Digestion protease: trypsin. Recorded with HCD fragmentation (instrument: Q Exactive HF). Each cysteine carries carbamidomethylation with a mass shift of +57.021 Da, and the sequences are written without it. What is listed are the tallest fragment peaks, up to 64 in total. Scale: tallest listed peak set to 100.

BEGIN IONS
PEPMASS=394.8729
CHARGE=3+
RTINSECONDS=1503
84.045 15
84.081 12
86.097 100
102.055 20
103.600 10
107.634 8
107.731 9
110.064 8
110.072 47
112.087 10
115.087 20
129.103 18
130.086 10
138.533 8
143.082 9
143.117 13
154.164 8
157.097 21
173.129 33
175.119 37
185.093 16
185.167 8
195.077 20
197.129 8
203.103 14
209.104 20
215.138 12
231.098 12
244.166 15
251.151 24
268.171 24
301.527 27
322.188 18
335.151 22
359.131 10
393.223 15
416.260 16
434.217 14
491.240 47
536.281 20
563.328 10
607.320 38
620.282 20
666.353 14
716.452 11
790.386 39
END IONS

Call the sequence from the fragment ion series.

With m/z 394.8729 and charge 3+, the precursor has a neutral mass of 1181.597 Da.

From the C-terminus, the y series, with water plus one proton (19.018) as its origin:
y1 175.119: +156.101 = R
y2 335.151: +160.032 = C(+57.02)
y3 434.217: +99.066 = V
y4 491.240: +57.023 = G
y5 620.282: +129.042 = E
y7 790.386: +170.104 = a gap, perhaps A + V, or G + L/I
From the last y ion up to MH+: 392.22 = a gap, not read here

b ladder, read from the N-terminal end, beginning with a proton (1.007):
b2 143.082: +142.075 = tentatively A + A
b4 393.223: +250.141 = a gap, perhaps H + L/I
b6 563.328: +170.105 = a gap, perhaps A + V, or G + L/I

Result: {142.075}{250.141}{170.105}EGVCR, incomplete where a mass is shown.

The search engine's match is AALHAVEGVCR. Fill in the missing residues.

142.075 Da is AA, whose residues add up to 142.074.
250.141 Da is LH, whose residues add up to 250.143.
170.105 Da is AV, whose residues add up to 170.106.
Calculated mass 1181.598 Da; observed 1181.597 Da.

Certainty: high
Marked peaks:
86.10 imm L/I
491.24 y4
110.07 imm H
790.39 y7
175.12 y1
251.15 int(LH)
335.15 y2
157.10 int(GV)
115.09 a2
620.28 y5
102.06 imm E
209.10 int(HA)
322.19 int(ALH)
129.10 int(GV-CO)
84.05 imm E-H2O
393.22 b4
434.22 y3
112.09 imm R-NH3
563.33 b6
143.08 b2